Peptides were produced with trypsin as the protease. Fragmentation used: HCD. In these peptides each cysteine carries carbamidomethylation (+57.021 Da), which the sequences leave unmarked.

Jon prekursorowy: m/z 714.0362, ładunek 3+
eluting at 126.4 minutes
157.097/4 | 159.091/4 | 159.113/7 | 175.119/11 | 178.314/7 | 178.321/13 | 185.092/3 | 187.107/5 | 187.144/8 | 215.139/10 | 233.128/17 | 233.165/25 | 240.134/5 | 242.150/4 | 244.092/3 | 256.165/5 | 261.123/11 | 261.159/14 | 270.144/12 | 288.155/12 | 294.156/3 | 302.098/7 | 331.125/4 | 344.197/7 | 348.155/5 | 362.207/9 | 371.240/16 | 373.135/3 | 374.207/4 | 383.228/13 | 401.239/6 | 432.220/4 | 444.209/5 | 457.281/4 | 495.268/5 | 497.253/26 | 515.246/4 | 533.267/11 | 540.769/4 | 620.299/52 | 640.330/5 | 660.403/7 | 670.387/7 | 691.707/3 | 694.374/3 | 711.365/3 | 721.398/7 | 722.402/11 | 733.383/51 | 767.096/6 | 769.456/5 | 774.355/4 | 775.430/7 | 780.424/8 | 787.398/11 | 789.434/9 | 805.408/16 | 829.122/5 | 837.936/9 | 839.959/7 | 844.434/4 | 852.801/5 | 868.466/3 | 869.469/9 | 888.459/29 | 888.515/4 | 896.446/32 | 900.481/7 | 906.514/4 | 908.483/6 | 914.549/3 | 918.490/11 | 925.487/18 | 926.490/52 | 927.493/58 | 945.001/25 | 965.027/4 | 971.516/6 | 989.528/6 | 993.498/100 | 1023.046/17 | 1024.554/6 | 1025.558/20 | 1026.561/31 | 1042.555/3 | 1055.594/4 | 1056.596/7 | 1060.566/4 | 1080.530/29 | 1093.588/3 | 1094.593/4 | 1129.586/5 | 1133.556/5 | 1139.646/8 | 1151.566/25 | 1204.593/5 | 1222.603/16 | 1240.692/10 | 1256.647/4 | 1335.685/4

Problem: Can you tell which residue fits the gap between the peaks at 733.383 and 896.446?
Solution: Here the gap is 163.063, a match for tyrosine (Y) with its residue mass of 163.063.

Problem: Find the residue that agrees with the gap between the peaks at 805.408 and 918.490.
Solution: Gap 113.082: leucine or isoleucine (L/I), residue mass 113.084.

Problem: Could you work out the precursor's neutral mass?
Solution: Multiplying (m/z − 1.00728) by 3 gives a neutral mass of 2139.087 Da.

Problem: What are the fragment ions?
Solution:
175.119  y1 +R
432.220  y3 +QE
533.267  y4 +T
620.299  y5 +S
733.383  y6 +L
896.446  y7 +Y
993.498  y8 +P
497.253  y8++
1080.530  y9 +S
540.769  y9++
1151.566  y10 +A
1222.603  y11 +A
1335.685  y12 +L
261.159  b2 +LF
362.207  b3 +T
805.408  b7
918.490  b8 +L
989.528  b9 +A
1060.566  b10 +A
1133.556  y10-H2O
1204.593  y11-H2O
344.197  b3-H2O
457.281  b4-H2O
787.398  b7-H2O
900.481  b8-H2O
971.516  b9-H2O
1042.555  b10-H2O
1129.586  b11-H2O
233.165  a2
157.097  int(SP-CO)
185.092  int(SP)
187.144  int(TL-CO)
215.139  int(TL)
233.128  int(PY-CO)
242.150  int(QL)
244.092  int(DQ)
256.165  int(LAA)
261.123  int(PY)
331.125  int(SDQ)
348.155  int(SPY)
374.207  int(PYL)
444.209  int(LSDQ)

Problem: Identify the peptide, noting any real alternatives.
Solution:
1) LFTLSDQLAASPYLSTQER (high, 99%)

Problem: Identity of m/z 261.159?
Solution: m/z 261.159 is labelled b2, which refers to the first 2 residues (LF), charge 1+.

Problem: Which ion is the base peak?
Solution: m/z 993.498 represents y8, namely the last 8 residues (PYLSTQER), charge 1+.

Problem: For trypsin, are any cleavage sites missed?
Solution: None present.

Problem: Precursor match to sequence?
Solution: The calculated m/z comes out at 714.0355, for an error of +0.9 ppm.